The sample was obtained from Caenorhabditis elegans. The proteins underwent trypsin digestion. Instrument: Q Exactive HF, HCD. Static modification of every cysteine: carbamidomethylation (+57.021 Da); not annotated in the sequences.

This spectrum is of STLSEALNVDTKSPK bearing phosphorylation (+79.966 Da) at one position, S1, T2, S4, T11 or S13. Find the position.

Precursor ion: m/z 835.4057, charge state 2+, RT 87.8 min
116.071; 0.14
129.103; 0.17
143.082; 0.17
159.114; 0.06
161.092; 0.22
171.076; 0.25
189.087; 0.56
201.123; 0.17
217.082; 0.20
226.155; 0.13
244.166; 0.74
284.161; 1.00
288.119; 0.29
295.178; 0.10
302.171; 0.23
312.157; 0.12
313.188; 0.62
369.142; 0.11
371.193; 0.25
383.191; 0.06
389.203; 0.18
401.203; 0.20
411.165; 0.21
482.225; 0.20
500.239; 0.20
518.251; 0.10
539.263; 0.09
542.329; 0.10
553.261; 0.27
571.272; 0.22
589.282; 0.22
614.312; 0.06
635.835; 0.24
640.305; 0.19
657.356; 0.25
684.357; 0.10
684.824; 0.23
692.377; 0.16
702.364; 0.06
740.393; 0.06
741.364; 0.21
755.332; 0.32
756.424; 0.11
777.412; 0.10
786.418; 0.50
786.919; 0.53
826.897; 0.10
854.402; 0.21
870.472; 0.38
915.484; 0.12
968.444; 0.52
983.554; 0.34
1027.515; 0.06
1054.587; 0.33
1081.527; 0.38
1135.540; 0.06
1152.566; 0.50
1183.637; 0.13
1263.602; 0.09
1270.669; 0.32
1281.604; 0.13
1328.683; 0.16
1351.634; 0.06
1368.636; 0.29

S13 bears the modification, and the peptide is STLSEALNVDTKS[Phospho]PK. ion(s): y3 at 411.165 and y4 at 539.263 | fits: S13 | does not fit: T11. On the basis of y8 at 968.444, y9 at 1081.527 and y10 at 1152.566, the site that fits is S13, not S4. Fits S13, not T2: b2 at 189.087, y8 at 968.444 and y10 at 1152.566.

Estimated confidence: 0.99
What each peak is: 129.10: y1-H2O | 161.09: a2 | 171.08: b2-H2O | 189.09: b2 | 201.12: internal LS | 217.08: internal SE | 226.16: y2-H2O | 244.17: y2 | 284.16: b3-H2O | 288.12: internal SEA | 302.17: b3 | 313.19: y3-H3PO4 | 371.19: b4-H2O | 389.20: b4 | 401.20: internal LSEA | 411.17: y3 | 500.24: b5-H2O | 518.25: b5 | 539.26: y4 | 542.33: y5-H3PO4 | 571.27: b6-H2O | 589.28: b6 | 635.84: y12-H3PO4 2+ | 640.31: y5 | 657.36: y6-H3PO4 | 684.36: b7-H2O | 684.82: y12 2+ | 692.38: y13-H3PO4 2+ | 702.36: b7 | 741.36: y13 2+ | 755.33: y6 | 756.42: y7-H3PO4 | 786.42: precursor-H3PO4 2+ | 786.92: precursor-H3PO4 2+ isotope | 826.90: precursor-NH3 2+ | 854.40: y7 | 870.47: y8-H3PO4 | 915.48: b9 | 968.44: y8 | 983.55: y9-H3PO4 | 1054.59: y10-H3PO4 | 1081.53: y9 | 1135.54: y10-NH3 | 1152.57: y10 | 1183.64: y11-H3PO4 | 1263.60: y11-H2O | 1270.67: y12-H3PO4 | 1281.60: y11 | 1328.68: b13-H3PO4 | 1368.64: y12